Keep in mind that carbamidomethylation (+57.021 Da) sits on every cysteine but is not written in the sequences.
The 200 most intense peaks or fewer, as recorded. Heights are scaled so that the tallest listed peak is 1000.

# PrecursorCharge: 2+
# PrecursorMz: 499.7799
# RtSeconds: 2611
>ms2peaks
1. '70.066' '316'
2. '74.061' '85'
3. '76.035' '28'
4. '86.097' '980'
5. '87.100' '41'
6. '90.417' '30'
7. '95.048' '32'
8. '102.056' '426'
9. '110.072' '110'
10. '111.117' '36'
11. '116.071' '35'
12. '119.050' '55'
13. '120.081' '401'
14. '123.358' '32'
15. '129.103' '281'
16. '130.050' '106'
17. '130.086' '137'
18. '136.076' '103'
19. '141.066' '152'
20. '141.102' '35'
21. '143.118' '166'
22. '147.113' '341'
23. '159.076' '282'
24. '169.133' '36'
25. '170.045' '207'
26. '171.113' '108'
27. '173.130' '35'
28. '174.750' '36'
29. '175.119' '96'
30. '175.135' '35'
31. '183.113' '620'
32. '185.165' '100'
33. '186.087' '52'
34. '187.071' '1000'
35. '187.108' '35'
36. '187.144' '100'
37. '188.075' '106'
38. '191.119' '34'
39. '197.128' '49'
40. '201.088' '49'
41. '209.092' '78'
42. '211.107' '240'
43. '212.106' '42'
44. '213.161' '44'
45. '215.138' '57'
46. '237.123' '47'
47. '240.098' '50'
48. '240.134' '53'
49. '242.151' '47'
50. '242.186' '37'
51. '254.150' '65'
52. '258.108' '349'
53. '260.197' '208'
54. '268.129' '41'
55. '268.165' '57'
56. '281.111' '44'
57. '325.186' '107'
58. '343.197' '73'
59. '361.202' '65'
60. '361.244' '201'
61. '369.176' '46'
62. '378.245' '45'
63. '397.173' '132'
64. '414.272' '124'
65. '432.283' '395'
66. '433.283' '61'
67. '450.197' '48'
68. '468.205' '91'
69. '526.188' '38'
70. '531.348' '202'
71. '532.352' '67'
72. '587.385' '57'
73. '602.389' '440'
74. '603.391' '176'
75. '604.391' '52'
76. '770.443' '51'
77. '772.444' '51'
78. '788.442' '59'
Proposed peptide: (-17.03)-QVGEAVATLK (0.99)
Calculated monoisotopic mass: 997.5444 Da
Precursor error: +0.8 ppm
Bond coverage: 8 of 9
Precursor neutral mass: 997.545 Da
Order not shown by the fragments: Q1-V2
Fragment matches: 187.071: int. GE | 86.097: imm(L/I) | 183.113: a2 | 602.389: y6 | 102.056: imm(E) | 432.283: y4 | 258.108: int. GEA | 147.113: y1 | 159.076: int. GE-CO | 129.103: y1-H2O | 211.107: b2 | 260.197: y2 | 531.348: y5 | 361.244: y3 | 603.391: y6+i | 143.118: int. AV-CO | 130.086: y1-NH3 | 397.173: b4 | 414.272: y4-H2O | 171.113: int. AV | 188.075: int. GE+i | 187.144: int. TL-CO | 468.205: b5 | 74.061: imm(T) | 343.197: int. AVAT | 532.352: y5+i | 433.283: y4+i | 788.442: y8 | 215.138: int. TL | 240.134: a3 | 604.391: y6+2i | 770.443: y8-H2O | 240.098: int. GEA-H2O | 197.128: int. TL-H2O | 201.088: int. EA | 450.197: b5-H2O | 242.151: int. AVA | 369.176: a4 | 268.129: b3 | 87.100: imm(L/I)+i | 242.186: y2-H2O

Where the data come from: Species sampled: Mus musculus. Experimental condition: strain: C57BL/6; material: testis extract; genotype: Mael knockout; time: 3 months of age; treatment: anti-ORF1p immunoprecipitation; extract: 300 mM KCl wash; rnase treatment: none. Proteolysis was carried out with trypsin. Mass spectrometer: Q Exactive. Fragmentation method: HCD.